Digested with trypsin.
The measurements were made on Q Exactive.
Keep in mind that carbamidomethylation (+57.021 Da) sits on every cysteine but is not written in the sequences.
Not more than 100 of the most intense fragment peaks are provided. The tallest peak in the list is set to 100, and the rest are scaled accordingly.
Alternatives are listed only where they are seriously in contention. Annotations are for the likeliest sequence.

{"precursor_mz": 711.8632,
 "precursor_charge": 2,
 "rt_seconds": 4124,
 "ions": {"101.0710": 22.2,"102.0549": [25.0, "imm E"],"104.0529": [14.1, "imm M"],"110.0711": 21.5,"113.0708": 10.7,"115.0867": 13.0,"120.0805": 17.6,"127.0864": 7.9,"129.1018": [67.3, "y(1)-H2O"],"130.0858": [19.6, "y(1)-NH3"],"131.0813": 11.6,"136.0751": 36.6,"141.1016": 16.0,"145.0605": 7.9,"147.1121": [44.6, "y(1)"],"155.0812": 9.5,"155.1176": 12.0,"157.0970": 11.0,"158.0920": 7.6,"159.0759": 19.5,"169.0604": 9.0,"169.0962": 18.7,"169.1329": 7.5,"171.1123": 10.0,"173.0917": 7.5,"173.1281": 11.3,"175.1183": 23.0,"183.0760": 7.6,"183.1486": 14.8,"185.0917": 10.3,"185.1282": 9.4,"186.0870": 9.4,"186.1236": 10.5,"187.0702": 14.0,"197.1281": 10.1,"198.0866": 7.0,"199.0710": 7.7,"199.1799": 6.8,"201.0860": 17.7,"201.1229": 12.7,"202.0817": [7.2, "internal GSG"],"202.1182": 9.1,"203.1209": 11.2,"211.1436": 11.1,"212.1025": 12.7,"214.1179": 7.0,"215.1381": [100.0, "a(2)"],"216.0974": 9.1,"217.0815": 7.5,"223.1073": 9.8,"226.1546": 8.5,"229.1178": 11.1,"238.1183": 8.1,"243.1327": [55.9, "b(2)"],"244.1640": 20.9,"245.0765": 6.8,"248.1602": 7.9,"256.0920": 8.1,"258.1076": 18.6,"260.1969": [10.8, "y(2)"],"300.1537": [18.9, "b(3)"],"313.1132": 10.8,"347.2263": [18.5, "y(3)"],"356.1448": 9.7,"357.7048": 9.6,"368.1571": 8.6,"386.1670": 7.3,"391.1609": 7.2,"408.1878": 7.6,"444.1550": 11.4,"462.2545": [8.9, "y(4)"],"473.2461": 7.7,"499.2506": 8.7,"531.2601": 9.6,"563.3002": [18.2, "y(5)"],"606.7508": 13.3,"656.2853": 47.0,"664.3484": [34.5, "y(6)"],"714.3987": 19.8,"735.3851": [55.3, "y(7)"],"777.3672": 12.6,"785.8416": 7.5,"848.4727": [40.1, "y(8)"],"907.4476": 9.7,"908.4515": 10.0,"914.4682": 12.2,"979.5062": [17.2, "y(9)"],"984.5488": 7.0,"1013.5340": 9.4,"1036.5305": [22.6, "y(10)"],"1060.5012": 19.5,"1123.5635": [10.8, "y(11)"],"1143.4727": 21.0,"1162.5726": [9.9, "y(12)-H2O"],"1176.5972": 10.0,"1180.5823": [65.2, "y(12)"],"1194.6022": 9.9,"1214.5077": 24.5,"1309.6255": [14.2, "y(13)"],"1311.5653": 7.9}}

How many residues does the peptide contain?
Its length is 14 residues.

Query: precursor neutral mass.
Using (m/z − 1.00728) × 2, the mass is 1421.712 Da.

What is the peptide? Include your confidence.
1. IEGSGMLATTDSIK	99%

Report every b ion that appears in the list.
b2 and b3.